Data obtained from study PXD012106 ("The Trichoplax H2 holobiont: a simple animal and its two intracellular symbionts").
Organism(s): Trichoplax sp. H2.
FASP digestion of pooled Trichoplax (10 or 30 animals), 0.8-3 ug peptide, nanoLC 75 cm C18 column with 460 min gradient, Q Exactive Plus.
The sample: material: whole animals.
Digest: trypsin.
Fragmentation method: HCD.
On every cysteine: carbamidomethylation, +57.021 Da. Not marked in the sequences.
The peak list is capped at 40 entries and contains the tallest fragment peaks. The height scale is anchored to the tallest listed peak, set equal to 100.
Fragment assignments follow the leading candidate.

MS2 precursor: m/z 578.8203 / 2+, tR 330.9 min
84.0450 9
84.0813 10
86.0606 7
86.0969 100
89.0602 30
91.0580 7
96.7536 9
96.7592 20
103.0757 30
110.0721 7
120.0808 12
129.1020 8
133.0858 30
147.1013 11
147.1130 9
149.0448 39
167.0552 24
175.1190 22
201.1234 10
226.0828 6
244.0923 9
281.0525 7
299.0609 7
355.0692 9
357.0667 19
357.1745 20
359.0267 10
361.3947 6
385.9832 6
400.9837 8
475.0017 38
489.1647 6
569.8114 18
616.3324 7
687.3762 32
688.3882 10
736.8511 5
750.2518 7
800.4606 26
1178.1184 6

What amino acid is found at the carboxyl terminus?
The residue is arginine (R).

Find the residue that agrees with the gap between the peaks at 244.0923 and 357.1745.
The difference is 113.0822, which corresponds to leucine or isoleucine (L/I), residue mass 113.0841.

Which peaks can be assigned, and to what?
84.05 [E-H2O immonium], 86.10 [L/I immonium], 175.12 [y1+], 226.08 [b2-H2O+], 244.09 [b2+], 357.17 [b3+], 569.81 [prec-H2O++], 616.33 [y5+], 687.38 [y6+], 800.46 [y7+]

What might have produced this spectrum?
1. QDLLAEQLAR (0.99)

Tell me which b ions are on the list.
b2 and b3.